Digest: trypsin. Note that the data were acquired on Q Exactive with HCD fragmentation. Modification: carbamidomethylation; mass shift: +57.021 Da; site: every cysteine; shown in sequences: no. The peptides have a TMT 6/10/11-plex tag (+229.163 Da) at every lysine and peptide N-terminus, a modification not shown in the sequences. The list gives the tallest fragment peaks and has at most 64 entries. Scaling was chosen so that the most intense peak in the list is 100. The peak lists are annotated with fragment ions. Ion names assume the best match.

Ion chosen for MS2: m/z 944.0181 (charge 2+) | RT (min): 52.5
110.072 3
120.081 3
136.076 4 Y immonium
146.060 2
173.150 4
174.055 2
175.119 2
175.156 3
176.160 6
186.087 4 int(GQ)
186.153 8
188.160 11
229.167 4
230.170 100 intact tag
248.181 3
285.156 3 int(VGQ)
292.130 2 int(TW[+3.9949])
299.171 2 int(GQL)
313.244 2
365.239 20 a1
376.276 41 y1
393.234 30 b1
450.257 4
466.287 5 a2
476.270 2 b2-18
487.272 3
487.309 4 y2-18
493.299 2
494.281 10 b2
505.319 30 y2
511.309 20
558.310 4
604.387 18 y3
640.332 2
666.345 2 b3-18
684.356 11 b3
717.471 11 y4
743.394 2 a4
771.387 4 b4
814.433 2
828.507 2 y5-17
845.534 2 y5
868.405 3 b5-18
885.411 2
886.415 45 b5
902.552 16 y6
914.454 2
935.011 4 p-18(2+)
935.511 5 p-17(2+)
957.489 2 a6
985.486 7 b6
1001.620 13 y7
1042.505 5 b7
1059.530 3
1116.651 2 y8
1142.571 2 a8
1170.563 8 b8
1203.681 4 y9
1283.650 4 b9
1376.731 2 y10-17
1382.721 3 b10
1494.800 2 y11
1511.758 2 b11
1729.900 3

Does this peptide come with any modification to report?
Yes - oxidation to kynurenine on W3.

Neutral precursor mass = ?
It is 1886.022 Da, since (m/z − 1.00728) × 2 gives that value.

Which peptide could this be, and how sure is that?
YTW[+3.9949]SDVGQLVEK
Conf.: strong